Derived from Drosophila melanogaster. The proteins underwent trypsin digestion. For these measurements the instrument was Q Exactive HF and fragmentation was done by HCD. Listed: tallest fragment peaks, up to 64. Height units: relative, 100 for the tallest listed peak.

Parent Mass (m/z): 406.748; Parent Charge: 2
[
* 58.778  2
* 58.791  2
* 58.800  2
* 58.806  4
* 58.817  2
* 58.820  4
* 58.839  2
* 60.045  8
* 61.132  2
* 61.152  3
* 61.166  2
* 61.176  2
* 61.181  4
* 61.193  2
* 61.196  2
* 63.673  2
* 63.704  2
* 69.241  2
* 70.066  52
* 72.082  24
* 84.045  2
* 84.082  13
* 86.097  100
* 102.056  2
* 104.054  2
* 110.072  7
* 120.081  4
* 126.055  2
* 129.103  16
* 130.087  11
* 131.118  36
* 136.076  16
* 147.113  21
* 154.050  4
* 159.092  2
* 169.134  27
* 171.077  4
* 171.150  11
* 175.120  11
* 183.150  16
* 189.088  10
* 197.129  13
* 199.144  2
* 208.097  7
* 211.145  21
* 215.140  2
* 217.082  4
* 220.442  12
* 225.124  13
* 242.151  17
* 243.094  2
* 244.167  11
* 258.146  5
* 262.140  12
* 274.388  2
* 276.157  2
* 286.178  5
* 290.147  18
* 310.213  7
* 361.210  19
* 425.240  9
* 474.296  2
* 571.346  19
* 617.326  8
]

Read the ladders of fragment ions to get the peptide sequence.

Charge 2+ and m/z 406.748 put the neutral mass of the precursor at 811.481 Da.

y series | from C-terminus | start H2O + H+ (19.018):
y1 147.113: +128.095 = K
y2 262.140: +115.027 = D
y3 361.210: +99.070 = V
y4 474.296: +113.086 = L/I
y5 571.346: +97.050 = P
Gap from the last y ion to MH+: 241.14 = a gap that fits L/I + Q (order open)

Result: <241.14>PLVDK, incomplete where a mass is shown. Each L may be isoleucine.

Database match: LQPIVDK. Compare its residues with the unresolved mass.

LQ accounts for the 241.14 gap (calc. 241.143).
The peptide's calculated mass is 811.480 Da.

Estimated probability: 98%
Fragment assignments:
86.097  imm(L/I)
70.066  imm(P)
72.082  imm(V)
211.145  int PI
147.113  y1
361.210  y3
571.346  y5
242.151  b2
129.103  y1-H2O
183.150  int PI-CO
84.082  imm(K-NH3)
225.124  b2-NH3
262.140  y2
130.087  y1-NH3
425.240  int PIVD
310.213  int PIV
286.178  y5^2
474.296  y4
84.045  imm(Q-NH3)